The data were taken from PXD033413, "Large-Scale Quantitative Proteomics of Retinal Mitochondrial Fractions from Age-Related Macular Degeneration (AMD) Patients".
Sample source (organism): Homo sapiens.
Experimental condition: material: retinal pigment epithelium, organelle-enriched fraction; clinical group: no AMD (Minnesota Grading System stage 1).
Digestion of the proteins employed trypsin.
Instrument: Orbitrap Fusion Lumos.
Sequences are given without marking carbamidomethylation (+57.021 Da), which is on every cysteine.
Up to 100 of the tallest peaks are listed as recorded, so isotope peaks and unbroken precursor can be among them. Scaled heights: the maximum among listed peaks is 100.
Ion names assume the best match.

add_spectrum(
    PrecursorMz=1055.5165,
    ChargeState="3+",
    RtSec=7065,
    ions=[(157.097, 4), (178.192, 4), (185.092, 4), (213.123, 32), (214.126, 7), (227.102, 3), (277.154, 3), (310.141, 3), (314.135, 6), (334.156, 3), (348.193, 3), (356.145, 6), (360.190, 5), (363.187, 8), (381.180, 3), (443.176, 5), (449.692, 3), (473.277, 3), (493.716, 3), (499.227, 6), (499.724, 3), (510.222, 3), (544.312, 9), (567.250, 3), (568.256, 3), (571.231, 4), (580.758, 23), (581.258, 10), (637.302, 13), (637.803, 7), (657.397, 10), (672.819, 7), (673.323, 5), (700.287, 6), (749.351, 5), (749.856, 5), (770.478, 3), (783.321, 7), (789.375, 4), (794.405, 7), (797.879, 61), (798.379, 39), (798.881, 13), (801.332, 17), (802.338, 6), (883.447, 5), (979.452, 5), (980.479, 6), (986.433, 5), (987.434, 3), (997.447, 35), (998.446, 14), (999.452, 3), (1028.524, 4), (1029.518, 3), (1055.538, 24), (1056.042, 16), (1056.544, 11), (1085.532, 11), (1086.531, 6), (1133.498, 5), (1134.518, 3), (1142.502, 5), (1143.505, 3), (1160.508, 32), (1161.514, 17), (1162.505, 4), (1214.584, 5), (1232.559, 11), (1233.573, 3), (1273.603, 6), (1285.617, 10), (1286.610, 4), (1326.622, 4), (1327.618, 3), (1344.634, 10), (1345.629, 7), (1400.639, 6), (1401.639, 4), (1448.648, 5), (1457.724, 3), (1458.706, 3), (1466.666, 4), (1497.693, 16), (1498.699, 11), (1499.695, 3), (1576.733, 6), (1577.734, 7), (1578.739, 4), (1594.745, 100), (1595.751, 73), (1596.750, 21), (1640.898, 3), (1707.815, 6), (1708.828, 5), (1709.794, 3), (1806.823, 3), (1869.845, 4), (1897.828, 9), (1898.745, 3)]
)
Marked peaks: y15 1594.745, y15 isotope 1595.751, y15^2 797.879, y15^2 isotope 798.379, b10 997.447, b11 1160.508, y15 2nd isotope 1596.750, b11 isotope 1161.514, b8 801.332, y14 1497.693, b10 isotope 998.446, y15^2 2nd isotope 798.881, y10 1085.532, y14 isotope 1498.699, y12 1285.617, int(PVYLAL) 657.397, b13 1344.634, int(PVYLA) 544.312, y3 363.187, b13 isotope 1345.629, y7 794.405, b8-H2O 783.321, y15-NH3 1577.734, y15-H2O 1576.733, b12 1273.603, b8 isotope 802.338, b3 314.135, b7 700.287, int(PEE) 356.145, y10 isotope 1086.531, y16 1707.815, y13 1400.639, y14^2 isotope 749.856, y16 isotope 1708.828, b10-H2O 979.452, y11 1214.584, b11-H2O 1142.502, y14^2 749.351, y6-H2O^2 360.190, b4 443.176, y15-NH3^2 789.375, b2 185.092, b13-H2O 1326.622, y13 isotope 1401.639, a2 157.097, y9 1028.524, y15-NH3 isotope 1578.739, y12 isotope 1286.610, b6 571.231, b10 2nd isotope 999.452, int(PE) 227.102, int(PPD) 310.141, int(PVYL) 473.277, int(YL) 277.154, y9 isotope 1029.518, int(YLA) 348.193, b13-H2O isotope 1327.618, int(PPDAE) 510.222, b11-H2O isotope 1143.505, b14 1457.724, y14 2nd isotope 1499.695, int(PPDA) 381.180
Call: SPEEGAETPVYLALLPPDAEGPHGQFVSEK
Certainty: 0.80
Alternative assignments: PSEEGAETPVYLALLPPDAEGPHGQFVSEK (prob. 0.20)